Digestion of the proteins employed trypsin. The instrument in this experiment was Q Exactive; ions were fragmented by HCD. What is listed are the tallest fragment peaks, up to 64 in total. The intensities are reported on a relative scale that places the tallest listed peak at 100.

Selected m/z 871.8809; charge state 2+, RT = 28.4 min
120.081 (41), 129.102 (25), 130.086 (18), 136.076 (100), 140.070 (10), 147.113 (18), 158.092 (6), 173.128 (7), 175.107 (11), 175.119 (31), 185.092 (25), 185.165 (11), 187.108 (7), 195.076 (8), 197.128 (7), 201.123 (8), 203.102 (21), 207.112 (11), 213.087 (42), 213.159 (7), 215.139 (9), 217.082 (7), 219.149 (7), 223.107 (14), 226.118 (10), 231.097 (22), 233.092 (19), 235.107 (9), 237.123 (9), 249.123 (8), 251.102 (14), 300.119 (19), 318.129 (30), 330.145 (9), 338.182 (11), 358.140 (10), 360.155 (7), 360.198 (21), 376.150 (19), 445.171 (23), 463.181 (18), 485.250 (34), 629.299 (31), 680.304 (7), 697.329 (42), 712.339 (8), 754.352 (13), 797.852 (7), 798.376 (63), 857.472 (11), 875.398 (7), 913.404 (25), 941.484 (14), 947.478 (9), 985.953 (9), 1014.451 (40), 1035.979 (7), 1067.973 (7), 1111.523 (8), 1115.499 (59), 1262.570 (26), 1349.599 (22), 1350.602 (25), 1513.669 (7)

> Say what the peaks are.
y(1) +R	175.119
y(2) +Y	338.182
y(3) +F	485.250
y(5) +PD	697.329
y(6) +T	798.376
y(7) +D	913.404
y(8) +T	1014.451
y(9) +T	1115.499
y(10) +F	1262.570
y(11) +S	1349.599
b(2) +ET	231.097
y(1)-NH3	158.092
y(5)-NH3	680.304
b(2)-H2O	213.087
b(3)-H2O	376.150
b(4)-H2O	463.181
a(2)	203.102
internal SF-CO	207.112
internal TD	217.082
internal YS-CO	223.107
internal YS-H2O	233.092
internal SF	235.107
internal FT	249.123
internal YS	251.102
internal TTD-H2O	300.119
internal TTD	318.129
internal PDF	360.155
Imm-F	120.081
Imm-Y	136.076
y(11)+i	1350.602

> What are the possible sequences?
1) ETYSFTTDTPDFYR | secure, 99%

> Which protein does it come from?
Hydroxymethylglutaryl-CoA synthase (MTH_792, O26883, Methanothermobacter thermautotrophicus), residues 174 to 187.

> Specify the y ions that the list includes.
y1, y2, y3, y5, y6, y7, y8, y9, y10 and y11.